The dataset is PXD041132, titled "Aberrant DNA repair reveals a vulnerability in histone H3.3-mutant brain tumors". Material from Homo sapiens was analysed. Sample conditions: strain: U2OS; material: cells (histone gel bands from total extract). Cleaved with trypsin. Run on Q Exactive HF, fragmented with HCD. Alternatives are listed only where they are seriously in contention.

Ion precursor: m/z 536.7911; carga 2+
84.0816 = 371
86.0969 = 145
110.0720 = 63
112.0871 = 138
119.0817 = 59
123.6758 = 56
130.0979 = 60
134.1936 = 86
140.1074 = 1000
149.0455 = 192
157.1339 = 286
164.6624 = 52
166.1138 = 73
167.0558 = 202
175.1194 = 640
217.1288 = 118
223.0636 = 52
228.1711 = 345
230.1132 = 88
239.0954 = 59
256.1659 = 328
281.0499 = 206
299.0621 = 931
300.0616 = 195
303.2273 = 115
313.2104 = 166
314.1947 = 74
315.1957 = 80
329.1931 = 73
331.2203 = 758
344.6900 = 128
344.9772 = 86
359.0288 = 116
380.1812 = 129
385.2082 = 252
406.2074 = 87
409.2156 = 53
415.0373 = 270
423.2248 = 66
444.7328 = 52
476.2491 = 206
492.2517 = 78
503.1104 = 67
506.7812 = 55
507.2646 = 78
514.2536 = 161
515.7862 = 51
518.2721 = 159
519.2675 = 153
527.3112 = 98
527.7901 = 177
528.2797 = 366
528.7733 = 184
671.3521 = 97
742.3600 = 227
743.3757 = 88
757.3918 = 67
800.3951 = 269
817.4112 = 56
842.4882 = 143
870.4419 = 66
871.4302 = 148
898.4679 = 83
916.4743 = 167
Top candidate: K(+56.03)AEELDRR 0.80; else anything else 0.20
Precursor neutral mass: 1071.568 Da
Fragment ions:
m/z 175.1194: y1 +R
m/z 331.2203: y2 +R
m/z 344.6900: y5++ +ELD
m/z 817.4112: y6 +E
m/z 409.2156: y6++
m/z 444.7328: y7++ +A
m/z 256.1659: b2 +K(+56.03)A
m/z 385.2082: b3 +E
m/z 514.2536: b4 +E
m/z 742.3600: b6 +LD
m/z 898.4679: b7 +R
m/z 313.2104: y2-H2O
m/z 314.1947: y2-NH3
m/z 671.3521: y5-NH3
m/z 800.3951: y6-NH3
m/z 870.4419: y7-H2O
m/z 871.4302: y7-NH3
m/z 157.1339: a1
m/z 228.1711: a2
m/z 527.7901: p-H2O++
m/z 528.2797: p-NH3++
m/z 86.0969: L/I immonium
m/z 112.0871: R-NH3 immonium